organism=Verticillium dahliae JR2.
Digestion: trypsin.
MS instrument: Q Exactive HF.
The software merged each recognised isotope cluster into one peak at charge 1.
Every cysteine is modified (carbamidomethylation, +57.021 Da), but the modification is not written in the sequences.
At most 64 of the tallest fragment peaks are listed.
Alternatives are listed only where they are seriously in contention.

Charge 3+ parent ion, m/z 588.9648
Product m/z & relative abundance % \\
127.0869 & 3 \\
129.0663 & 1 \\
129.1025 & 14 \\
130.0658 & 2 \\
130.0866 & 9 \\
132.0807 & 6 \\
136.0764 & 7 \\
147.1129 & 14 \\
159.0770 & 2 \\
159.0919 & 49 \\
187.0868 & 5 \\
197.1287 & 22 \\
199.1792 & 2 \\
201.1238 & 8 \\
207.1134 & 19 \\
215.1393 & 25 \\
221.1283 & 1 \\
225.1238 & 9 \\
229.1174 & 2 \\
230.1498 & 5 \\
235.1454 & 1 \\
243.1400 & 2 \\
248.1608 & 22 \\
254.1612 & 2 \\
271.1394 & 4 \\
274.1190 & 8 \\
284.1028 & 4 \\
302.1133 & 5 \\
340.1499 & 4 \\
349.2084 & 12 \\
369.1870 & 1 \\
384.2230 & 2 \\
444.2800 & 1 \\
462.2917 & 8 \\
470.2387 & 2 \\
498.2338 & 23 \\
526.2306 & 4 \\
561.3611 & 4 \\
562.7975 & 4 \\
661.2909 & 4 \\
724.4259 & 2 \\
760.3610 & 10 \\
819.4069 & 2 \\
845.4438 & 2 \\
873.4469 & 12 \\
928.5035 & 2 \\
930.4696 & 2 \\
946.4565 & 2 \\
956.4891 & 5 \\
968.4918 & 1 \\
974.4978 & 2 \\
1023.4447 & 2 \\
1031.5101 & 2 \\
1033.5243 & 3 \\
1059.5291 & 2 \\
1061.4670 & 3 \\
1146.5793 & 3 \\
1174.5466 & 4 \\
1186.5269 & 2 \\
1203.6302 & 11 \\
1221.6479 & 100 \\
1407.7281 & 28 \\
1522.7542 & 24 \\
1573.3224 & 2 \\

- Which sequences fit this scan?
  ELDWPRDEYVLTTK - near certain

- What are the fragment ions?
  129.1025 y1-H2O; 130.0866 y1-NH3; 136.0764 immonium Y; 147.1129 y1; 159.0919 immonium W; 201.1238 internal LD-CO; 215.1393 a2; 225.1238 b2-H2O; 229.1174 internal LD; 230.1498 y2-H2O; 248.1608 y2; 254.1612 internal PR; 274.1190 internal DW-CO; 302.1133 internal DW; 340.1499 b3-H2O; 349.2084 y3; 369.1870 internal PRD; 444.2800 y4-H2O; 462.2917 y4; 498.2338 internal PRDE; 526.2306 b4-H2O; 561.3611 y5; 562.7975 y9^2; 661.2909 internal PRDEY; 724.4259 y6; 760.3610 internal PRDEYV; 968.4918 y8; 1023.4447 b8-H2O; 1186.5269 b9-H2O; 1203.6302 y10-H2O; 1221.6479 y10; 1407.7281 y11; 1522.7542 y12

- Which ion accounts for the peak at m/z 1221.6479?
  The signal at m/z 1221.6479 is annotated y10: the last 10 residues (PRDEYVLTTK), charge 1+.

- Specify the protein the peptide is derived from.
  NADP-dependent oxidoreductase domain-containing protein (VDGE_10201, A0A366PNJ9), residues 81 to 94; number of other genes with the same peptide: 1.

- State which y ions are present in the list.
  y1, y2, y3, y4, y5, y6, y8, y9, y10, y11 and y12.

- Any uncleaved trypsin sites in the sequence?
  n = 1; after R6.